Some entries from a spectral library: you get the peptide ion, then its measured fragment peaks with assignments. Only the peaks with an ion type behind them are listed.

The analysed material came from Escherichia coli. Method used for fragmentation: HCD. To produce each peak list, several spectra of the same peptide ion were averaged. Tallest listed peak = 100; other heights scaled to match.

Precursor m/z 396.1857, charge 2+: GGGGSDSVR
115.050; 95 (b2)
158.092; 32 (y1-NH3)
172.071; 31 (b3)
175.118; 100 (y1)
273.137; 35 (y5-H2O^2)
301.646; 42 (y6-H2O^2)
330.157; 26 (y7-H2O^2)
361.218; 85 (y3)
476.245; 81 (y4)
563.276; 70 (y5)
620.297; 64 (y6)
677.318; 71 (y7)
Estimated confidence: confident, 99%

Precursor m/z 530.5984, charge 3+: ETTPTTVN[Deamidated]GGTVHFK
110.072; 69 (immonium H)
120.081; 11 (immonium F)
129.102; 39 (y1-H2O)
130.086; 22 (y1-NH3)
147.113; 26 (y1)
173.128; 34 (internal TV-CO)
201.123; 15 (internal TV)
203.102; 24 (a2)
213.087; 32 (b2-H2O)
285.134; 16 (internal HF)
294.181; 27 (y2)
314.134; 17 (b3-H2O)
420.220; 15 (y12^3)
430.716; 10 (y8^2)
431.241; 39 (y3)
688.378; 15 (y6)
745.399; 32 (y7)
842.412; 14 (y8-H2O)
860.426; 100 (y8)
959.494; 20 (y9)
1060.541; 14 (y10)
Estimated confidence: confident, 99%

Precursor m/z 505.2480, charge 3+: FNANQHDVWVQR
110.072; 16 (immonium H)
120.081; 100 (immonium F)
159.092; 6 (immonium W)
175.119; 11 (y1)
245.093; 5 (b2-NH3)
262.119; 7 (b2)
303.178; 7 (y2)
402.246; 11 (y3)
470.244; 7 (y7^2)
588.327; 16 (y4)
626.813; 7 (y10^2)
675.321; 6 (y11-NH3^2)
683.834; 5 (y11^2)
687.394; 12 (y5)
802.422; 18 (y6)
939.480; 12 (y7)
Estimated confidence: confident, 99%